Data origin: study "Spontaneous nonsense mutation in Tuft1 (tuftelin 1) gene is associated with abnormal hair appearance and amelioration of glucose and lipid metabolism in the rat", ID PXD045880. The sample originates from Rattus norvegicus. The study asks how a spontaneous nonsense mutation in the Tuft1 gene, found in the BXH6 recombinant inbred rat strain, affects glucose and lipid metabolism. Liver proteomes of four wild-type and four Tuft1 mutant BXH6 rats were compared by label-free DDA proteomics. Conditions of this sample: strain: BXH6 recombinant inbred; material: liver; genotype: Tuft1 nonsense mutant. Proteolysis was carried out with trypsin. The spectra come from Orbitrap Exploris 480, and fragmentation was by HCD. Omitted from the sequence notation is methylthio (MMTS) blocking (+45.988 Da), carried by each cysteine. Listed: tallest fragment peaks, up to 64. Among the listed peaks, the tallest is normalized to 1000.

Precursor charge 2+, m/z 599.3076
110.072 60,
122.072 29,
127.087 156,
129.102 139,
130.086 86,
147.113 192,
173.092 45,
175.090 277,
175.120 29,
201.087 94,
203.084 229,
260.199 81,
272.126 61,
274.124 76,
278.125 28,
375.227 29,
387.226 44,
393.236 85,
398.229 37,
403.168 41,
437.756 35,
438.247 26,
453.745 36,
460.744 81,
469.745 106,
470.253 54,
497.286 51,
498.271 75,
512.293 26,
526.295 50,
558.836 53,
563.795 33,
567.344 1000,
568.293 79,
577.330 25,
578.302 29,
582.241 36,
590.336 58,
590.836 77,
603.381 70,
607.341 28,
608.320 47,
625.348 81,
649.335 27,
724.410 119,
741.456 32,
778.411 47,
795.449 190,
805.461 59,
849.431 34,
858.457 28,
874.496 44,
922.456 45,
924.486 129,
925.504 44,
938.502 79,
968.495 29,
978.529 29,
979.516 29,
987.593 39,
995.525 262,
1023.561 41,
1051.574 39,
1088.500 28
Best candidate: AMAEAVQNHVK
Chance of being right: 0.99
PTMs: none
Chemical formula: C50H84N16O16S
Calculated mass: 1196.5972 Da
Precursor mass error: +2.9 ppm
Bond coverage: 8 of 10
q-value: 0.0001
Source protein: Thioredoxin reductase 2, mitochondrial (Txnrd2, Q9Z0J5)
Position in protein: 129-139
Organism: Rattus norvegicus
Residues the ladder does not order: N8-V10
Ion assignments: 147.113: y1 | 497.286: y4 | 625.348: y5 | 724.410: y6 | 795.449: y7 | 398.229: y7++ | 924.486: y8 | 995.525: y9 | 498.271: y9++ | 563.795: y10++ | 203.084: b2 | 274.124: b3 | 403.168: b4 | 129.102: y1-H2O | 130.086: y1-NH3 | 608.320: y5-NH3 | 778.411: y7-NH3 | 453.745: y8-H2O++ | 175.090: a2 | 272.126: int AEA | 110.072: imm H